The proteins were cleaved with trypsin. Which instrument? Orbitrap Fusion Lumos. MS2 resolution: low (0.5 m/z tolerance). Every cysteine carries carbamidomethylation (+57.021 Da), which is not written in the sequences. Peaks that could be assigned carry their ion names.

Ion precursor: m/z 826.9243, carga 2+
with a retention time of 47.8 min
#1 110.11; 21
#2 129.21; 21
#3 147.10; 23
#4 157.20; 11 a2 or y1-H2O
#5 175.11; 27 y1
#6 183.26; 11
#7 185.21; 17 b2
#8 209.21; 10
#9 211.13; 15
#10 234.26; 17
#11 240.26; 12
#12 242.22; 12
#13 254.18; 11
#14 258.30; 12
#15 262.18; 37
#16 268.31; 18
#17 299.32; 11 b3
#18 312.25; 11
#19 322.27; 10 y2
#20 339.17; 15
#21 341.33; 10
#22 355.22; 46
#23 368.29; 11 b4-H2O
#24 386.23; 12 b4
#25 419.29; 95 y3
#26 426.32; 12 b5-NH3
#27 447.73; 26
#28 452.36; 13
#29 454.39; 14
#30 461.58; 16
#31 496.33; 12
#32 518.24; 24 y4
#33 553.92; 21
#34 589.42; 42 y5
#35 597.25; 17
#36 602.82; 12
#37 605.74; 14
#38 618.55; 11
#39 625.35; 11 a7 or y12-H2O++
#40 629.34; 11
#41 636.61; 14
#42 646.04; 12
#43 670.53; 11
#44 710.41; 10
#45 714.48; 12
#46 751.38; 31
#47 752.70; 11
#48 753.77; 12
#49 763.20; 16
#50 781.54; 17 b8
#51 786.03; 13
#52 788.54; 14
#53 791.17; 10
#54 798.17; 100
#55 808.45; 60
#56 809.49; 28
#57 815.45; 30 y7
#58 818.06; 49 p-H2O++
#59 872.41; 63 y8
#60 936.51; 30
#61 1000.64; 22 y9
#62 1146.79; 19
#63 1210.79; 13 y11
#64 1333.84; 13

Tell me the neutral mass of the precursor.
Neutral mass: 1651.834 Da; formula: (m/z − 1.00728) × 2.

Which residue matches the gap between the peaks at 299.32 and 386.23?
The observed gap, 86.91, agrees with the residue mass of serine (S), 87.03.

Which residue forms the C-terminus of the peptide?
Arginine [R].

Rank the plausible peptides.
LANSGPLQGPEAVPM[Oxidation]R
ID confidence: 99%

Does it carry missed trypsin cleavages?
No, none.